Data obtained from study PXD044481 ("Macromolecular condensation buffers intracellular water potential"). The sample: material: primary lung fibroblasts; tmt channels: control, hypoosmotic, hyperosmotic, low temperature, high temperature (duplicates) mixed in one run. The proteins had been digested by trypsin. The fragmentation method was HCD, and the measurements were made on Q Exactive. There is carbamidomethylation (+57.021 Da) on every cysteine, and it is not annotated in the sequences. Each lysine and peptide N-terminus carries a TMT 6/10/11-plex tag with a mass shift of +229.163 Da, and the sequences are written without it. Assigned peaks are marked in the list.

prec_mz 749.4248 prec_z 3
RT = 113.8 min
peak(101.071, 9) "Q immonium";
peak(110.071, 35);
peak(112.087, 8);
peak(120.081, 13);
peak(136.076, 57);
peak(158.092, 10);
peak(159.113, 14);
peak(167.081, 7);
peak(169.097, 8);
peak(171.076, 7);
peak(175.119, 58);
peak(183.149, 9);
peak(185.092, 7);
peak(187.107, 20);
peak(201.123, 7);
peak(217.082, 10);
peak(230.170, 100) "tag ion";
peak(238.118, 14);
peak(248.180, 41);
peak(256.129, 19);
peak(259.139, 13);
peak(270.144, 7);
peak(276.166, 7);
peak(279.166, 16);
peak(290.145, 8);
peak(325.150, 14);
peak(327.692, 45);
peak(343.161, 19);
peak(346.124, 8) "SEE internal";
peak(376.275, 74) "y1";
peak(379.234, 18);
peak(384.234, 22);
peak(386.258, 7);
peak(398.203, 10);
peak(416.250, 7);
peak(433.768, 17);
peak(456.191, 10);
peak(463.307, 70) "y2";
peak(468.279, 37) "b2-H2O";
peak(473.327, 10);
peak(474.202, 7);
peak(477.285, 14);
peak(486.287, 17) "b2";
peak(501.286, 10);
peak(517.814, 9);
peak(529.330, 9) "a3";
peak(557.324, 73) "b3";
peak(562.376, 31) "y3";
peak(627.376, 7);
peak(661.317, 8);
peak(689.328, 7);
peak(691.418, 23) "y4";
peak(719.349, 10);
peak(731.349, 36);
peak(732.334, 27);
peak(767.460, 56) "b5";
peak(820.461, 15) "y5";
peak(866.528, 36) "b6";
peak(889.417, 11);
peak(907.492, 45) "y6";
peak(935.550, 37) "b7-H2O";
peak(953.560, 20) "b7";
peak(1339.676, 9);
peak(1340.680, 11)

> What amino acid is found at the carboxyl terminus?
That is lysine (K).

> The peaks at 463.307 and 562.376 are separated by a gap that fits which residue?
Taking the difference yields 99.069, in agreement with valine (V), residue mass 99.068.

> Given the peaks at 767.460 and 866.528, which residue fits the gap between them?
The residue mass of valine (V) is 99.068, which matches the gap of 99.068.

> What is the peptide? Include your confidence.
1. QQAPLVSVSTVSEEVSK - firm, 99%

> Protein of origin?
Brefeldin A-inhibited guanine nucleotide-exchange protein 1 (Arfgef1, G3X9K3), residues 1582 to 1598.